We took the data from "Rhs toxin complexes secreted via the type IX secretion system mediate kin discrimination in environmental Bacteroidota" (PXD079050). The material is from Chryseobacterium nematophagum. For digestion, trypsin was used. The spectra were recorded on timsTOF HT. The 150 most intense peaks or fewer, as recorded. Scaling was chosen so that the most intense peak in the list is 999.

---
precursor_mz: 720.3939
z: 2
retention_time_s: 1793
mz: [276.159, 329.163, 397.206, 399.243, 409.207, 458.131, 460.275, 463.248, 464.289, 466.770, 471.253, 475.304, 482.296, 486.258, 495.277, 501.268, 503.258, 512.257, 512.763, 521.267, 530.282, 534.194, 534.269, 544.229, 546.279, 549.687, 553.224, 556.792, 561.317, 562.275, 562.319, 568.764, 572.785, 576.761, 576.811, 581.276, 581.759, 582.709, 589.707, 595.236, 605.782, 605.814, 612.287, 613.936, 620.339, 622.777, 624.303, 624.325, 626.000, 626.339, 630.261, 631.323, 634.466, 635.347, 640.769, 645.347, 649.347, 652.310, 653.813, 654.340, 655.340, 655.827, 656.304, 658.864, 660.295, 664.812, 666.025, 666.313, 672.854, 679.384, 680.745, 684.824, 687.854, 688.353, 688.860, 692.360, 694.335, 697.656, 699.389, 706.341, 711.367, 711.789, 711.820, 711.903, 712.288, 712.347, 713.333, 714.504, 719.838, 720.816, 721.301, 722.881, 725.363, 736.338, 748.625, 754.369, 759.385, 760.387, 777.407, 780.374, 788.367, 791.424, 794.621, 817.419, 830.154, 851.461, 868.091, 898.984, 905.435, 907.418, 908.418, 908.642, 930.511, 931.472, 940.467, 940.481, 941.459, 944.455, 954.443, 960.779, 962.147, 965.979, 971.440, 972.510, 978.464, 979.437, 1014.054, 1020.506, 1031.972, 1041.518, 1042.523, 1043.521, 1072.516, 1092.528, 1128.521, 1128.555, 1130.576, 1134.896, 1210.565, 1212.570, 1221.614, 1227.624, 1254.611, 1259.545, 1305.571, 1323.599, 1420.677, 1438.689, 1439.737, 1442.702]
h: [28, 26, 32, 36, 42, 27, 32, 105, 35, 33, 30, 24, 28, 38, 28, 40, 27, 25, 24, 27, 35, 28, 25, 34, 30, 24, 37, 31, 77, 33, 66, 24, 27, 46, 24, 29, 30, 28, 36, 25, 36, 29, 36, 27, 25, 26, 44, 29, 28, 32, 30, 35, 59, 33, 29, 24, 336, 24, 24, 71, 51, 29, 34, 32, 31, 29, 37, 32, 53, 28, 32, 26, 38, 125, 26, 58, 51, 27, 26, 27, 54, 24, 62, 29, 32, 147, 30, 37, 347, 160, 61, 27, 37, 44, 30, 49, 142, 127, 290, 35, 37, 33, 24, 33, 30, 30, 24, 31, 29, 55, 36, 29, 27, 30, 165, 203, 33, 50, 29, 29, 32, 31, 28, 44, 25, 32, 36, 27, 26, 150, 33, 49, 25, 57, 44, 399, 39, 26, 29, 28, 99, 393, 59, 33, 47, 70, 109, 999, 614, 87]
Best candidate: VIVSTYQSVTGTGK (high, 99%)
Molecular formula: C63H106N16O22
Monoisotopic mass: 1438.7668 Da
Mass error: +4.5 ppm
Intensity explained: 21%
Backbone bonds with an ion: 7 of 13
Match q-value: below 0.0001
Precursor neutral mass: 1438.773 Da
Annotated peaks: 463.248 -> y5; 482.296 -> b5-H2O; 512.257 -> y10-H2O^2; 512.763 -> y10-H2O^2 M+1; 521.267 -> y10^2; 649.347 -> y7; 777.407 -> y8; 791.424 -> b7; 940.467 -> y9; 1041.518 -> y10; 1042.523 -> y10 M+1; 1128.555 -> y11; 1227.624 -> y12